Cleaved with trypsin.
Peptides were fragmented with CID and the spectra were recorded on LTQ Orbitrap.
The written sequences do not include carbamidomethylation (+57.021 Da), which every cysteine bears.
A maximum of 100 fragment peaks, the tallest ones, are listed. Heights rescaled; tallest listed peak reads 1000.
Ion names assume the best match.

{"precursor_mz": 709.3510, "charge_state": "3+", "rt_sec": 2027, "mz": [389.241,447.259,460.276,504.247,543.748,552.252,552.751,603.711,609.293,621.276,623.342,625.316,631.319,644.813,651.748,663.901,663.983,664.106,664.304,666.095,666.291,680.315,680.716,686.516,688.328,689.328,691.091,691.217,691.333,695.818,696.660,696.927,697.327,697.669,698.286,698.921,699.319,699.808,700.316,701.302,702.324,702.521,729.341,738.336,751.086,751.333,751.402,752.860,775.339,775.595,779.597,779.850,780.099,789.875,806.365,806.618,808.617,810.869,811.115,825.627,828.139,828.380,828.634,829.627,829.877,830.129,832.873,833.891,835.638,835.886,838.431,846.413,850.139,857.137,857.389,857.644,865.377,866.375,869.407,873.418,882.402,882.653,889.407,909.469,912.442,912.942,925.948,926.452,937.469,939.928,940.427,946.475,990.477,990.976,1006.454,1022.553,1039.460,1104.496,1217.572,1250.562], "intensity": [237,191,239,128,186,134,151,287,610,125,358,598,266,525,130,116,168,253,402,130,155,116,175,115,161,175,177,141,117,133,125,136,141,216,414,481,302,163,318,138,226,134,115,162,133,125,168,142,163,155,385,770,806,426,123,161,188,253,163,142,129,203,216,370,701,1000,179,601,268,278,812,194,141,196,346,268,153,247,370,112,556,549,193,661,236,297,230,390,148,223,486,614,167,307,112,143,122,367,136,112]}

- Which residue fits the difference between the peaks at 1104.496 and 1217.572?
  The two peaks differ by 113.076; this matches leucine or isoleucine (L/I), residue mass 113.084.

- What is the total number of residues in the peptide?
  It contains 20 residues.

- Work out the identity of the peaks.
  389.241 y3, 460.276 y4, 504.247 b5, 623.342 y5, 631.319 y18 3+, 689.328 b7, 751.402 y6, 838.431 y7, 889.407 b9, 909.469 y8, 937.469 y18-H2O 2+, 946.475 y18 2+, 1022.553 y9, 1104.496 b11, 1217.572 b12

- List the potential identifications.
  YAPTAGQEASQLASQYALEK (very strong, 99%)